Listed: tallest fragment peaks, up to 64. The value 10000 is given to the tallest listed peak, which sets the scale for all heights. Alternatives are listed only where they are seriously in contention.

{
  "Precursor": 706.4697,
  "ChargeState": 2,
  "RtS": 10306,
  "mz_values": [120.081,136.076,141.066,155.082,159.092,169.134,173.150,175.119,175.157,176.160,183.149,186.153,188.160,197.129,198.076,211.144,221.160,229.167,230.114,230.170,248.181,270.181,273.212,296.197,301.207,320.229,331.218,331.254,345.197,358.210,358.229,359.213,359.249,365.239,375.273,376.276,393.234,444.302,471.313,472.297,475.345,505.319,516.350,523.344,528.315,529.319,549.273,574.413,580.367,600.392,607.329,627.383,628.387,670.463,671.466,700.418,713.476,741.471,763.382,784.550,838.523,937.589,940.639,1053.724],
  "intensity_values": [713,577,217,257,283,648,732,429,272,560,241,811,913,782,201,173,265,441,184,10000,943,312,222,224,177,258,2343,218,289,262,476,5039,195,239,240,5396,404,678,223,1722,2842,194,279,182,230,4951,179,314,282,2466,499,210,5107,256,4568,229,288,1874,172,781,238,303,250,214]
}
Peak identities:
* 376.276 = y1 +K(tmt)
* 475.345 = y2 +V
* 574.413 = y3 +V
* 671.466 = y4 +P
* 784.550 = y5 +L
* 940.639 = y7 +GV
* 1053.724 = y8 +L
* 359.213 = b1 +(tmt)-E
* 472.297 = b2 +L
* 529.319 = b3 +G
* 628.387 = b4 +V
* 741.471 = b5 +L
* 838.523 = b6 +P
* 937.589 = b7 +V
* 359.249 = y1-NH3
* 331.218 = a1
* 444.302 = a2
* 600.392 = a4
* 713.476 = a5
* 169.134 = internal-PV-CO
* 183.149 = internal-LP-CO
* 197.129 = internal-PV
* 211.144 = internal-LP
* 270.181 = internal-LGV
* 296.197 = internal-PVV
* 230.170 = tag ion
Candidate sequences:
#1 (tmt)-ELGVLPVVK(tmt): 99%
Modifications: a TMT 6/10/11-plex tag on the N-terminus and a TMT 6/10/11-plex tag on K9 | Molecular formula: C61[13C]8H120N12[15N]2O16 | Precursor mass error: +2.3 ppm | Intensity explained: 79% | Neutral mass: 1410.925 Da

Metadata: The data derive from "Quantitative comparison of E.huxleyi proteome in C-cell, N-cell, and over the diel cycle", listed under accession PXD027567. The sample comes from Emiliania huxleyi. The proteins were cleaved with trypsin. MS2 spectra: HCD, acquired on Q Exactive HF.